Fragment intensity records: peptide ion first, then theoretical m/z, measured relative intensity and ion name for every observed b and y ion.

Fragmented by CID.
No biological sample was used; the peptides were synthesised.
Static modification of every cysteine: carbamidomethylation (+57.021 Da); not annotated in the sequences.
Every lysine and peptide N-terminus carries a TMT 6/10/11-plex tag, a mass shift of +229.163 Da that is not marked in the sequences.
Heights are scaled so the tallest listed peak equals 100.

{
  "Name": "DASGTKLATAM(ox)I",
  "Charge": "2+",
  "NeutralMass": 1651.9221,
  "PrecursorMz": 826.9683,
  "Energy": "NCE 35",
  "peakList": [[279.137, 2, "y2"], [345.197, 17, "b1"], [416.234, 4, "b2"], [451.222, 1, "y4"], [503.266, 5, "b3"], [509.800, 9, "b6^2"], [560.288, 2, "b4"], [566.342, 24, "b7^2"], [601.861, 45, "b8^2"], [635.343, 2, "y6"], [652.385, 50, "b9^2"], [661.335, 5, "b5"], [687.903, 100, "b10^2"], [761.421, 75, "b11^2"], [992.601, 3, "y7"], [1018.593, 7, "b6"], [1093.649, 1, "y8"], [1131.677, 9, "b7"], [1150.670, 4, "y9"], [1202.714, 11, "b8"], [1237.702, 4, "y10"], [1303.762, 4, "b9"], [1308.740, 13, "y11"], [1374.799, 3, "b10"]]
}

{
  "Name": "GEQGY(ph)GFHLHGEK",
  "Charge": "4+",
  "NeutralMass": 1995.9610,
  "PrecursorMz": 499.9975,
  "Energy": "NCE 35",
  "peakList": [[233.804, 1, "y4^3"], [281.674, 4, "y3^2"], [287.192, 6, "b1"], [317.185, 12, "y6^3"], [350.203, 12, "y4^2"], [366.208, 7, "y7^3"], [376.276, 33, "y1"], [385.215, 35, "y8^3"], [406.745, 19, "y5^2"], [416.234, 36, "b2"], [466.225, 32, "y9^3"], [475.274, 34, "y6^2"], [479.217, 36, "b10^3"], [485.232, 55, "y10^3"], [505.318, 5, "y2"], [527.919, 5, "y11^3"], [541.238, 15, "b12^3"], [544.293, 38, "b3"], [548.809, 13, "y7^2"], [562.340, 38, "y3"], [570.933, 5, "y12^3"], [577.319, 100, "y8^2"], [593.250, 13, "b8^2"], [601.314, 49, "b4"], [649.792, 6, "b9^2"], [698.834, 39, "y9^2"], [699.399, 56, "y4"], [718.322, 14, "b10^2"], [727.345, 72, "y10^2"], [812.483, 4, "y5"], [844.344, 6, "b5"], [901.365, 5, "b6"], [1048.434, 2, "b7"]]
}

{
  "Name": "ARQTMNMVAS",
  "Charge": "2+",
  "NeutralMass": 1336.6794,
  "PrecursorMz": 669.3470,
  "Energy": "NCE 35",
  "peakList": [[409.231, 1, "b5^2"], [457.308, 3, "b2"], [466.253, 15, "b6^2"], [531.773, 72, "b7^2"], [581.307, 100, "b8^2"], [616.826, 80, "b9^2"], [652.279, 4, "y6"], [817.455, 2, "b5"], [931.498, 6, "b6"], [1062.539, 9, "b7"], [1161.607, 3, "b8"]]
}

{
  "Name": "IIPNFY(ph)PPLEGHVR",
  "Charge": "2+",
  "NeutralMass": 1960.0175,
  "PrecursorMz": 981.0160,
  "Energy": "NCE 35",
  "peakList": [[343.254, 35, "b1"], [411.246, 1, "y3"], [452.754, 1, "y8^2"], [456.338, 67, "b2"], [468.268, 18, "y4"], [553.391, 1, "b3"], [574.268, 2, "y9^2"], [597.310, 7, "y5"], [647.803, 2, "y10^2"], [667.434, 9, "b4"], [704.824, 10, "y11^2"], [710.394, 3, "y6"], [753.350, 10, "y12^2"], [807.447, 16, "y7"], [809.893, 8, "y13^2"], [814.502, 13, "b5"], [844.426, 6, "b12^2"], [893.960, 6, "b13^2"], [904.500, 53, "y8"], [1057.532, 19, "b6"], [1147.530, 10, "y9"], [1154.585, 3, "b7"], [1294.598, 11, "y10"], [1364.722, 6, "b9"], [1408.641, 24, "y11"], [1493.764, 13, "b10"], [1505.694, 100, "y12"], [1550.786, 1, "b11"], [1618.778, 11, "y13"], [1687.845, 1, "b12"], [1786.913, 3, "b13"]]
}

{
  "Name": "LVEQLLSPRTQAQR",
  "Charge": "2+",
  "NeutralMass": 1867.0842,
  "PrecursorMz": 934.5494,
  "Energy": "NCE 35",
  "peakList": [[303.178, 1, "y2"], [343.254, 11, "b1"], [374.215, 2, "y3"], [442.323, 11, "b2"], [502.273, 3, "y4"], [571.365, 27, "b3"], [585.341, 6, "y10^2"], [603.321, 11, "y5"], [633.393, 2, "b9^2"], [649.370, 34, "y11^2"], [683.916, 3, "b10^2"], [699.424, 21, "b4"], [713.892, 3, "y12^2"], [747.946, 3, "b11^2"], [763.426, 7, "y13^2"], [783.464, 5, "b12^2"], [812.508, 30, "b5"], [847.494, 27, "b13^2"], [856.475, 100, "y7"], [943.507, 5, "y8"], [1012.624, 27, "b7"], [1056.591, 3, "y9"], [1109.677, 2, "b8"], [1169.675, 2, "y10"], [1265.778, 7, "b9"], [1297.734, 18, "y11"], [1366.826, 7, "b10"], [1426.776, 2, "y12"], [1494.884, 4, "b11"], [1525.844, 4, "y13"], [1565.921, 5, "b12"], [1693.980, 28, "b13"]]
}

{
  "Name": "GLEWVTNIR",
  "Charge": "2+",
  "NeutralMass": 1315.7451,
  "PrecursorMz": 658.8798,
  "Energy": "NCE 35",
  "peakList": [[287.192, 22, "b1"], [288.203, 9, "y2"], [400.276, 27, "b2"], [402.246, 6, "y3"], [459.246, 1, "y7^2"], [503.294, 16, "y4"], [529.318, 100, "b3"], [602.362, 21, "y5"], [715.398, 80, "b4"], [788.441, 94, "y6"], [814.466, 73, "b5"], [915.514, 30, "b6"], [917.484, 40, "y7"], [1029.557, 56, "b7"], [1030.568, 41, "y8"], [1142.641, 31, "b8"]]
}

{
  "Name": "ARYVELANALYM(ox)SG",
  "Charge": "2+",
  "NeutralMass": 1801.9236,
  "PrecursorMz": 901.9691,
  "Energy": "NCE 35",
  "peakList": [[301.207, 3, "b1"], [310.107, 5, "y3"], [457.308, 2, "b2"], [473.170, 9, "y4"], [516.806, 6, "b7^2"], [573.827, 26, "b8^2"], [586.254, 4, "y5"], [609.346, 100, "b9^2"], [620.372, 2, "b3"], [657.291, 13, "y6"], [665.888, 93, "b10^2"], [719.440, 14, "b4"], [747.419, 98, "b11^2"], [751.869, 1, "y13^2"], [771.334, 9, "y7"], [820.937, 67, "b12^2"], [842.371, 6, "y8"], [848.483, 56, "b5"], [864.453, 39, "b13^2"], [955.455, 4, "y9"], [961.567, 22, "b6"], [1032.604, 27, "b7"], [1084.498, 5, "y10"], [1146.647, 20, "b8"], [1217.684, 33, "b9"], [1330.768, 64, "b10"], [1493.831, 26, "b11"], [1502.731, 3, "y13"]]
}

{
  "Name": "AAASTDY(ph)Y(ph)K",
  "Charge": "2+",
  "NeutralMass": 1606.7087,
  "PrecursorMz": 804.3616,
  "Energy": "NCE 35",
  "peakList": [[301.207, 15, "b1"], [372.244, 18, "b2"], [376.276, 6, "y1"], [443.282, 35, "b3"], [530.314, 11, "b4"], [539.708, 1, "y5^2"], [618.743, 1, "y7^2"], [619.305, 4, "y2"], [631.361, 6, "b5"], [654.262, 1, "y8^2"], [746.388, 100, "b6"], [862.335, 31, "y3"], [977.362, 6, "y4"], [989.418, 3, "b7"], [1078.410, 12, "y5"], [1165.442, 19, "y6"], [1232.448, 3, "b8"], [1236.479, 13, "y7"], [1307.516, 9, "y8"]]
}